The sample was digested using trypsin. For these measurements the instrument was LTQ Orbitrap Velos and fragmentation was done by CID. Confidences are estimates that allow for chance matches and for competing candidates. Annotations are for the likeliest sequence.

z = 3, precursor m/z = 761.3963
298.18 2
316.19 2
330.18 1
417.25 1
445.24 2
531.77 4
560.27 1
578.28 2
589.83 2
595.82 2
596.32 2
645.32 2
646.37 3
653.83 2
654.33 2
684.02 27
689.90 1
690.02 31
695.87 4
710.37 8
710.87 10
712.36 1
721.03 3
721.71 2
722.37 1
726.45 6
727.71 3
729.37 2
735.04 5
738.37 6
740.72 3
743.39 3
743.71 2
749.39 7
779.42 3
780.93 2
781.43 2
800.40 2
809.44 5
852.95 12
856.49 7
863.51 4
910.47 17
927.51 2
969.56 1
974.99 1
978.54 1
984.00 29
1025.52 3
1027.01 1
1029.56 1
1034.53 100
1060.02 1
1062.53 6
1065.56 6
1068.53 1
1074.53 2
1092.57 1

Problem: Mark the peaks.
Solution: 779.42: y6, 1062.53: y9 +PAD, 531.77: y9(2+), 595.82: y10(2+) +K, 695.87: y12(2+) +SL, 780.93: y14(2+) +GI, 809.44: y15(2+) +G, 852.95: y16(2+) +S, 910.47: y17(2+) +D, 984.00: y18(2+) +F, 1034.53: y19(2+) +T, 690.02: y19(3+), 727.71: y20(3+) +L, 316.19: b3 +TLT, 578.28: b5 +FD, 1092.57: b11, 1068.53: b20(2+), 974.99: y18-H2O(2+), 1025.52: y19-H2O(2+), 298.18: b3-H2O, 445.24: b4-H2O, 560.27: b5-H2O, 1074.53: b11-H2O, 743.39: b15-H2O(2+), 1060.02: b20-NH3(2+), 781.43: y14(2+) iso1

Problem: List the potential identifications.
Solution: TLTFDSGGISLKPADKMELMK (secure, 99%)